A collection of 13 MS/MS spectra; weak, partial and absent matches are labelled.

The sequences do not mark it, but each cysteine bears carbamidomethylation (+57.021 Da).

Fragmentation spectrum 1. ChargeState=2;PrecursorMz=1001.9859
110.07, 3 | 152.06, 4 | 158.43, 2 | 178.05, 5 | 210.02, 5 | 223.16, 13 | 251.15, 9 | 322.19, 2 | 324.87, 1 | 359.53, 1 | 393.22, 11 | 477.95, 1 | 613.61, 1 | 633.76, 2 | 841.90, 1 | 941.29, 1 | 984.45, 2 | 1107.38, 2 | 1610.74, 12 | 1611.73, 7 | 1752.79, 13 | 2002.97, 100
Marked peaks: 1610.74 y15, 251.15 b2, 322.19 b3, 393.22 b4, 223.16 a2, 2002.97 precursor, 110.07 H immonium
Proposed sequence: HIAAPNETVSTMGFEAATR
Probability: 60%
Other possibilities: none of these [40%]
Measured neutral mass: 2001.957 Da

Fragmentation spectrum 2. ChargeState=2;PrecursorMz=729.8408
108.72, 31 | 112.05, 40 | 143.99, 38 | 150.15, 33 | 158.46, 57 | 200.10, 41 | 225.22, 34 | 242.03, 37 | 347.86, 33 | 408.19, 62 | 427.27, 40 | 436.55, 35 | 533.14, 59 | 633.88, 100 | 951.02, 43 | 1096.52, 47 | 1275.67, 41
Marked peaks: 1096.52 y9, 200.10 b3
Proposed sequence: GAAYSTPDEKYEK
Probability: 60%
Other possibilities: none of these [40%]
Measured neutral mass: 1457.667 Da

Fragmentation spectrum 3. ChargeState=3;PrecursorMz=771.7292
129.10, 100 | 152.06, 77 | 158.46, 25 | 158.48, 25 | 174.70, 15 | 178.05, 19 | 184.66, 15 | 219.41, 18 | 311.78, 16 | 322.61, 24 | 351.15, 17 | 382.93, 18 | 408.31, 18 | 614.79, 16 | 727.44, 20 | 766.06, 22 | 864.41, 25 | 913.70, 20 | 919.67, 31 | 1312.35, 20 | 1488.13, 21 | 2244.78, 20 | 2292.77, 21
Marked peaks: 727.44 y6, 864.41 b7, 614.79 b10 2+, 129.10 y1-H2O, 766.06 precursor-NH3 3+
Proposed sequence: KLMTEFNYNSVMQVPRVEK
Probability: 60%
Other possibilities: none of these [40%]
Measured neutral mass: 2312.166 Da

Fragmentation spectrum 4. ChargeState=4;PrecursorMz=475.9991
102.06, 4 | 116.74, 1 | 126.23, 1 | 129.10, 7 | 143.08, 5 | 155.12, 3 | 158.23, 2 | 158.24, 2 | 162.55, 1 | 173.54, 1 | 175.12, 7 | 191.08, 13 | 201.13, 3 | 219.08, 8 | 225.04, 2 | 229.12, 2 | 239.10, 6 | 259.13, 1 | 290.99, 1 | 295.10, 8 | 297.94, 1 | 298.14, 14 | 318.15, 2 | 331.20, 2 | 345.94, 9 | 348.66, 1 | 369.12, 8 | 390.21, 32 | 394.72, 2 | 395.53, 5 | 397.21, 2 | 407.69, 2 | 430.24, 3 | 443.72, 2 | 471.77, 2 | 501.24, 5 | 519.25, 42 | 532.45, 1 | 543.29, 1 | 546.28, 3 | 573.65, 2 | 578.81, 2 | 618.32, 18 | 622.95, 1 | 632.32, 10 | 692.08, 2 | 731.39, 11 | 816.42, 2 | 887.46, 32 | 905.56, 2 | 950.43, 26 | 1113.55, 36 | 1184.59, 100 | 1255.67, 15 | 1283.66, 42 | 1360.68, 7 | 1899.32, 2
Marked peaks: 175.12 y1, 390.21 y4, 519.25 y5, 618.32 y6, 394.72 y8 2+, 543.29 y11 2+, 816.42 b7, 887.46 b8, 1113.55 b10, 1184.59 b11, 395.53 b11 3+, 1283.66 b12, 501.24 y5-H2O, 1255.67 a12, 201.13 internal-VE-CO, 229.12 internal-VE, 298.14 internal-APE, 397.21 internal-PEAV, 102.06 E immonium
Proposed sequence: LHRANSHAPEAVVEGASR
Probability: 90%
Modified residues: none | Intensity explained: 69% | Measured neutral mass: 1899.967 Da | Order taken from the database: L1-H7, P9-E10, G15-S17

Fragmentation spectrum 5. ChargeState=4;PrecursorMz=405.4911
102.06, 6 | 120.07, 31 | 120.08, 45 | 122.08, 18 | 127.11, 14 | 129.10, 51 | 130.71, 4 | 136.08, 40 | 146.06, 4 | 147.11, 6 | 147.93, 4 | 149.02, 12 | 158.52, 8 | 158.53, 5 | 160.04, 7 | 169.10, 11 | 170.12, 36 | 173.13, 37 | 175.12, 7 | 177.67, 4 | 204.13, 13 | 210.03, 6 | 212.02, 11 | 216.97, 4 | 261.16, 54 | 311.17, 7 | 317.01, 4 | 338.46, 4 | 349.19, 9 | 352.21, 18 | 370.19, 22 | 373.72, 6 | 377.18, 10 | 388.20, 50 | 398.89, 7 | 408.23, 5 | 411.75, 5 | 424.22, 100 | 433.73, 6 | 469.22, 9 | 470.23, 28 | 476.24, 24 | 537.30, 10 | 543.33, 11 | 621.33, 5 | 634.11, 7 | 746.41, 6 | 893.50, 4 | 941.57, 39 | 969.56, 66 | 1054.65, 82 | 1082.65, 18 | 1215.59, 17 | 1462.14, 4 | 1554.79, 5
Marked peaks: 147.11 y1, 204.13 y2, 261.16 y3, 424.22 y4, 537.30 y5, 969.56 b9, 1082.65 b10, 129.10 y1-H2O, 941.57 a9, 1054.65 a10, 120.08 F immonium, 136.08 Y immonium
Proposed sequence: LRAANKFPAIIYGGK
Probability: 90%
Modified residues: none | Intensity explained: 51% | Measured neutral mass: 1617.935 Da | Order taken from the database: L1-A9

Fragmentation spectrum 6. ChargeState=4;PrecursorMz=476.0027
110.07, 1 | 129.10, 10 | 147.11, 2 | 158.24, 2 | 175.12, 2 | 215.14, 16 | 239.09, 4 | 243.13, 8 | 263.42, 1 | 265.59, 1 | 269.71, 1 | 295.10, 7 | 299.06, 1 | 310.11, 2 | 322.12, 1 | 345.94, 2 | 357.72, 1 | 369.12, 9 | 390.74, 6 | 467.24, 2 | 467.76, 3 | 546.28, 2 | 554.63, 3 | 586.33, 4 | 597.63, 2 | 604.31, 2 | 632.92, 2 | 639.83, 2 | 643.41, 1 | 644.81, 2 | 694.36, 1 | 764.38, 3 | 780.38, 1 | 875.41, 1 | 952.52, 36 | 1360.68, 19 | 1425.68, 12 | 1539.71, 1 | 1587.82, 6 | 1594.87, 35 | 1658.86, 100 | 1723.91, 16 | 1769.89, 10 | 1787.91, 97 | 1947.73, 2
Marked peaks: 175.12 y1, 586.33 y5, 357.72 y6 2+, 1587.82 y13, 1658.86 y14, 1787.91 y15, 243.13 b2, 1594.87 y14-CH4SO, 1723.91 y15-CH4SO, 1769.89 y15-H2O, 215.14 a2
Proposed sequence: LEALREEQM(ox)AKGEKPR
Probability: 90%
Modified residues: oxidation on M9 | Intensity explained: 66% | Measured neutral mass: 1899.982 Da | Order taken from the database: L4-A10, G12-P15

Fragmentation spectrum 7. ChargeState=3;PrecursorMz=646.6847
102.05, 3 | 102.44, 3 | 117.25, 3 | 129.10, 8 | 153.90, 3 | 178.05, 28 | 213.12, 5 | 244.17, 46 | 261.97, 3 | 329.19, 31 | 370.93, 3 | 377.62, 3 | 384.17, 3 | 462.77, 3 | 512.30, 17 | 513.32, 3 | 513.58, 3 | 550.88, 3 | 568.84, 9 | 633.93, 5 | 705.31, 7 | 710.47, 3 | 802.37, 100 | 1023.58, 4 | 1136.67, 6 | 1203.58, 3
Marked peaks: 705.31 y7, 802.37 y8, 462.77 b8 2+, 1023.58 b9, 512.30 b9 2+, 1136.67 b10, 568.84 b10 2+, 102.05 E immonium
Proposed sequence: KRIVQSPDVIPADSEAGR
Probability: 60%
Other possibilities: none of these [40%]
Measured neutral mass: 1937.032 Da

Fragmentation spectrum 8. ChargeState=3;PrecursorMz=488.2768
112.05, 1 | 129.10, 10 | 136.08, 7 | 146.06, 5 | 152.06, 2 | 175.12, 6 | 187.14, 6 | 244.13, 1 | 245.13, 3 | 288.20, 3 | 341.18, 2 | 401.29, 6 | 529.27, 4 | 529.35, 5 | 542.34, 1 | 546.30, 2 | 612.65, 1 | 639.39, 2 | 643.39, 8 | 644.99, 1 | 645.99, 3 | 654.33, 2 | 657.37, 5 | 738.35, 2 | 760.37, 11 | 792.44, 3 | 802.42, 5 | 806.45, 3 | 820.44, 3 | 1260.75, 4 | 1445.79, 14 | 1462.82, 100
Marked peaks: 175.12 y1, 288.20 y2, 401.29 y3, 529.35 y4, 643.39 y5, 806.45 y6, 1260.75 y10, 529.27 b5, 657.37 b6, 820.44 b7, 802.42 b7-H2O, 792.44 a7, 1462.82 precursor, 136.08 Y immonium
Proposed sequence: SDRVAKYNQLIR
Probability: 99%
Modified residues: none | Intensity explained: 70% | Measured neutral mass: 1461.809 Da | Order taken from the database: S1-D2, R3-A5

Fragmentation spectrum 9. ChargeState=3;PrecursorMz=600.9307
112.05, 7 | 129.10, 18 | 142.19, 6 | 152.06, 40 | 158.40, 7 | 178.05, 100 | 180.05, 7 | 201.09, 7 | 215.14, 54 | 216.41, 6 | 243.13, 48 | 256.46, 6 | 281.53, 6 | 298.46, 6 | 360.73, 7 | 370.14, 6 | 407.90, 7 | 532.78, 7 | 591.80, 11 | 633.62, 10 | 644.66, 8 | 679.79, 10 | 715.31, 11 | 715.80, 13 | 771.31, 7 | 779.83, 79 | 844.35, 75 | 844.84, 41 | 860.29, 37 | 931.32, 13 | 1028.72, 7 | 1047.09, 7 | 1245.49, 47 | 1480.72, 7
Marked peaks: no ion series assigned
Proposed sequence: not identified
Measured neutral mass: 1799.770 Da

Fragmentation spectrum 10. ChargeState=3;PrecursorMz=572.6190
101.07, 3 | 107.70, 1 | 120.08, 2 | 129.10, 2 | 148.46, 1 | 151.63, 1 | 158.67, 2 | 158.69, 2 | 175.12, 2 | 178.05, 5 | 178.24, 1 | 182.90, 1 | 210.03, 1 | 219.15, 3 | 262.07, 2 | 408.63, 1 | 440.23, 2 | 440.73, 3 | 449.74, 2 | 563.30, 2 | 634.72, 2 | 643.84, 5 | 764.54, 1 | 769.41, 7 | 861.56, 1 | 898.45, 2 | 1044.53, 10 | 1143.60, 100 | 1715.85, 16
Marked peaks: no ion series assigned
Proposed sequence: not identified
Measured neutral mass: 1714.835 Da

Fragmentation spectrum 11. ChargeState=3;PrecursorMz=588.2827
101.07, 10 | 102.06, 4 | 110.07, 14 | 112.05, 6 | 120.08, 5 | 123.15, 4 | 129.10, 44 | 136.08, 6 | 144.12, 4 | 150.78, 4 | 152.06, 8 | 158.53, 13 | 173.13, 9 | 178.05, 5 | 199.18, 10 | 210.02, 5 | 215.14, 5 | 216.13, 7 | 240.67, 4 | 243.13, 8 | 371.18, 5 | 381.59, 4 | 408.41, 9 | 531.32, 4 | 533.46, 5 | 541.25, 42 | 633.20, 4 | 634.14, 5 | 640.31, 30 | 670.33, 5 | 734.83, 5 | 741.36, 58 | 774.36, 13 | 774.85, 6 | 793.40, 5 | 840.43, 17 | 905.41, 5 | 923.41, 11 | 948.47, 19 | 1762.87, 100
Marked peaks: 774.85 y13 2+, 215.14 b2, 905.41 b8, 129.10 y1-H2O, 840.43 y7-H2O, 102.06 E immonium
Proposed sequence: TLSDCLNTDEWPAIK
Probability: 40%
Other possibilities: none of these [60%]
Measured neutral mass: 1761.826 Da

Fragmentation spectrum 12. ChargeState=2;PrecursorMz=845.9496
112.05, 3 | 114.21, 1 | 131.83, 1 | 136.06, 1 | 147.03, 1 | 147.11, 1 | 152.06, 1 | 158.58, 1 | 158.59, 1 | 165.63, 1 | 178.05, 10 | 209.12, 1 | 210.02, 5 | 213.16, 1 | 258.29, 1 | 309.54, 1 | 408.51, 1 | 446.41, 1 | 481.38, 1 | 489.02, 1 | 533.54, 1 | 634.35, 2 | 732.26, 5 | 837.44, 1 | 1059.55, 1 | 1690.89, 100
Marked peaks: 147.11 y1, 213.16 b2, 837.44 precursor-NH3 2+, 1690.89 precursor
Proposed sequence: IVLERSPTYWNNAK
Probability: 40%
Other possibilities: none of these [60%]
Measured neutral mass: 1689.885 Da

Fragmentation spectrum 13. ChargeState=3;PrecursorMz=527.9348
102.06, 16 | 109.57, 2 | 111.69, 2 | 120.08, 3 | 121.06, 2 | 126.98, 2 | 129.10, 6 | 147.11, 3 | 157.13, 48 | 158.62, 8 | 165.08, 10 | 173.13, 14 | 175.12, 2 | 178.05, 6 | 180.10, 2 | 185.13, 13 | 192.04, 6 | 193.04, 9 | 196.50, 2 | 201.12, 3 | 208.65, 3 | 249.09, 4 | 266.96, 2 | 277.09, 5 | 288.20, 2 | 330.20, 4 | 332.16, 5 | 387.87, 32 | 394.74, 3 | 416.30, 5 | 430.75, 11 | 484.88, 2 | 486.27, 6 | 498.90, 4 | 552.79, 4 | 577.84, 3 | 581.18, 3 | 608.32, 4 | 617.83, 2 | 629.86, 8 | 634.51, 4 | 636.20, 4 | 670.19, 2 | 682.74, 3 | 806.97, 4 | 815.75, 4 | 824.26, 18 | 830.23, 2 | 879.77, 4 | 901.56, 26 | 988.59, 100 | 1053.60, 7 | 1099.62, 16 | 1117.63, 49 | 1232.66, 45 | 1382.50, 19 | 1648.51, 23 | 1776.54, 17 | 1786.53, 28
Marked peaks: no ion series assigned
Proposed sequence: no peptide assigned
Measured neutral mass: 1580.783 Da

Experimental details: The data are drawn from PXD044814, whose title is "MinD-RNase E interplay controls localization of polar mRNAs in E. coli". Source species: Escherichia coli. The study asks which proteins localize E. coli mRNAs to the cell poles. Polar transcripts tagged with MS2 binding sites, or an untagged binding-site control, were expressed in a minicell-producing strain. Proteins bound to MS2-GFP were pulled down from purified minicells with anti-GFP and identified by LC-MS/MS. The peptides result from digestion with trypsin. Instrument of acquisition: Q Exactive Plus. Where isotope peaks gave a fragment's charge, it was converted to its singly charged m/z.